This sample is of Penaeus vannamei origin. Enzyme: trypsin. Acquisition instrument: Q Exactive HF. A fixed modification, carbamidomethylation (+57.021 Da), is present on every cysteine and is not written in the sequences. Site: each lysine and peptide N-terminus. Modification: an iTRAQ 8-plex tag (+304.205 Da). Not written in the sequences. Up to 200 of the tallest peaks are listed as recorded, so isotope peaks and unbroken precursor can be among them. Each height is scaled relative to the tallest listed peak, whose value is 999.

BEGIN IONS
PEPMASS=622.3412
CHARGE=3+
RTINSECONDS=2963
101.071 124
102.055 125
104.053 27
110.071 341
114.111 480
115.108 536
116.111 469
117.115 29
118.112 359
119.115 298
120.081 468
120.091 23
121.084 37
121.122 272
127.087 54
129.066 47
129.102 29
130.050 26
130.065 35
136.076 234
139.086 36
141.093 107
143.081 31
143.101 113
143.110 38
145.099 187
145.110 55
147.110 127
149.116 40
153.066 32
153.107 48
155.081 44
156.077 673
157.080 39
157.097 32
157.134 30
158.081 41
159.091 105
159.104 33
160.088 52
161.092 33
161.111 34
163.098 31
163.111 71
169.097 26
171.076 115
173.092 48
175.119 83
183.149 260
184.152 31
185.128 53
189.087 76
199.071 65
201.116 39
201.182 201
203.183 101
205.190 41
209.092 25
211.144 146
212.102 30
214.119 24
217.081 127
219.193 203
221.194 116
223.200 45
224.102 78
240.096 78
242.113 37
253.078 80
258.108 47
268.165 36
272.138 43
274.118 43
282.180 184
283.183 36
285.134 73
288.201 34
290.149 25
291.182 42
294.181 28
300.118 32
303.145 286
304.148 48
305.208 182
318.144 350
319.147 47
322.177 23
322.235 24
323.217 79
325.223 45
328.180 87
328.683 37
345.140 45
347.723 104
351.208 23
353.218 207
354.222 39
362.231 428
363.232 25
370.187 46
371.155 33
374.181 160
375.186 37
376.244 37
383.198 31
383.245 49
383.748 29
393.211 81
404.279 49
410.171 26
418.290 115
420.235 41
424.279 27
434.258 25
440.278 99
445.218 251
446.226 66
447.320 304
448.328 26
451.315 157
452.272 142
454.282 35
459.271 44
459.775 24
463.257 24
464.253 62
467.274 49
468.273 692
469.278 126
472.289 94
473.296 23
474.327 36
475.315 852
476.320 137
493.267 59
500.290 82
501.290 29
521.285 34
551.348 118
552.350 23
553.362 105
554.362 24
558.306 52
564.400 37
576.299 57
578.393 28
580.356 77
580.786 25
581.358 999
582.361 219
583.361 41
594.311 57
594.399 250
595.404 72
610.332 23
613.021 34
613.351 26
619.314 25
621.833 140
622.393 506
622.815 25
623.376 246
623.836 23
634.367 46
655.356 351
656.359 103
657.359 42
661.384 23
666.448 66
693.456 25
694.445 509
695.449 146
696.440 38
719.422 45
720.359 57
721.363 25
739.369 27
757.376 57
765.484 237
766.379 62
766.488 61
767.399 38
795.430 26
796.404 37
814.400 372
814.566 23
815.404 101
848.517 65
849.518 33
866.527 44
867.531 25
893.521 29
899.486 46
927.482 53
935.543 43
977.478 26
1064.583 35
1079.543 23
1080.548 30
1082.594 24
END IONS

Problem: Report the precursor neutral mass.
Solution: 1864.002 Da, where the mass equals 3 times (m/z − 1.00728).

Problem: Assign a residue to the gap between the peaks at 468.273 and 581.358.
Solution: A gap of 113.085 fits leucine or isoleucine (L/I), residue mass 113.084.

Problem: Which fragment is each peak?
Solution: [(156.077, "y1+"), (303.145, "y2+"), (374.181, "y3+"), (445.218, "y4+"), (558.306, "y5+"), (655.356, "y6+"), (328.180, "y6++"), (468.273, "b1+"), (581.358, "b2+"), (694.445, "b3+"), (765.484, "b4+"), (866.527, "b5+"), (1082.594, "b7+"), (285.134, "y2-H2O+"), (766.379, "y7-NH3+"), (848.517, "b5-H2O+"), (935.543, "b6-H2O+"), (1064.583, "b7-H2O+"), (440.278, "a1+"), (553.362, "a2+"), (666.448, "a3+"), (282.180, "internal PIA"), (290.149, "internal AAF"), (345.140, "internal SEQ"), (353.218, "internal PIAA"), (101.071, "imm(Q)"), (102.055, "imm(E)"), (110.071, "imm(H)"), (136.076, "imm(Y)"), (114.111, "reporter ion"), (115.108, "reporter ion"), (116.111, "reporter ion"), (117.115, "reporter ion"), (118.112, "reporter ion"), (119.115, "reporter ion"), (121.122, "reporter ion"), (157.080, "y1+ 13C"), (283.183, "internal PIA 13C"), (304.148, "y2+ 13C"), (328.683, "y6++ 13C"), (354.222, "internal PIAA 13C"), (375.186, "y3+ 13C"), (469.278, "b1+ 13C"), (554.362, "a2+ 13C"), (582.361, "b2+ 13C"), (583.361, "b2+ 13C2"), (656.359, "y6+ 13C"), (657.359, "y6+ 13C2"), (695.449, "b3+ 13C"), (766.488, "b4+ 13C"), (849.518, "b5-H2O+ 13C"), (867.531, "b5+ 13C")]

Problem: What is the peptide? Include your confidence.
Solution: YLIATSEQPIAAFH (firm)

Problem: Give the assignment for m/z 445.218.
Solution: That peak, m/z 445.218, is y4+: the last 4 residues (AAFH), charge 1+.